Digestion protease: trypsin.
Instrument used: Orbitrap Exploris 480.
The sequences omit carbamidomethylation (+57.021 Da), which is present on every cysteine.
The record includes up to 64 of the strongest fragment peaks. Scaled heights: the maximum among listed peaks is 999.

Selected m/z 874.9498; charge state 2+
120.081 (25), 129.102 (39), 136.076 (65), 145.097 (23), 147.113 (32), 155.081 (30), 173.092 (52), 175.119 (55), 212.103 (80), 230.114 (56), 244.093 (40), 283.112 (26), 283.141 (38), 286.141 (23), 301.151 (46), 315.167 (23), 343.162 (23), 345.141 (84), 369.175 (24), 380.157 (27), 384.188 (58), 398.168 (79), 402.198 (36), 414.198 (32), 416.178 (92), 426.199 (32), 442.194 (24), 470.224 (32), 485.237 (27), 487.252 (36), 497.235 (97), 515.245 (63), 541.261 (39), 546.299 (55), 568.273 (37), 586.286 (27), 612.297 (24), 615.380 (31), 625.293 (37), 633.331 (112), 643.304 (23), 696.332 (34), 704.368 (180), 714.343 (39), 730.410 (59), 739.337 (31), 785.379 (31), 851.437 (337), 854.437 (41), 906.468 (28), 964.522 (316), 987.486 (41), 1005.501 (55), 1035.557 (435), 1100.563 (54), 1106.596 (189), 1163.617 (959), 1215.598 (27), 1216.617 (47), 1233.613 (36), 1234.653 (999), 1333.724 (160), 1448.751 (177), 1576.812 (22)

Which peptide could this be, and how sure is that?
ATGADVAGAALFASGSNLR, probability 99%

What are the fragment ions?
120.081: F immonium, 145.097: a2, 155.081: b2-H2O, 173.092: b2, 175.119: y1, 212.103: b3-H2O, 230.114: b3, 244.093: GAD internal, 283.141: b4-H2O, 286.141: ADV internal, 301.151: b4, 315.167: SNL internal, 343.162: GADV internal, 345.141: TGAD internal, 398.168: b5-H2O, 416.178: b5, 487.252: a6, 497.235: b6-H2O, 515.245: b6, 546.299: y5, 568.273: b7-H2O, 586.286: b7, 625.293: b8-H2O, 633.331: y6, 643.304: b8, 696.332: b9-H2O, 704.368: y7, 714.343: b9, 785.379: b10, 851.437: y8, 964.522: y9, 1035.557: y10, 1106.596: y11, 1163.617: y12, 1234.653: y13, 1333.724: y14, 1448.751: y15, 1576.812: y17

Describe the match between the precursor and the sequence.
The theoretical m/z is 874.9499, which gives an error of -0.2 ppm.

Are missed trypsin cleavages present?
Count: 0.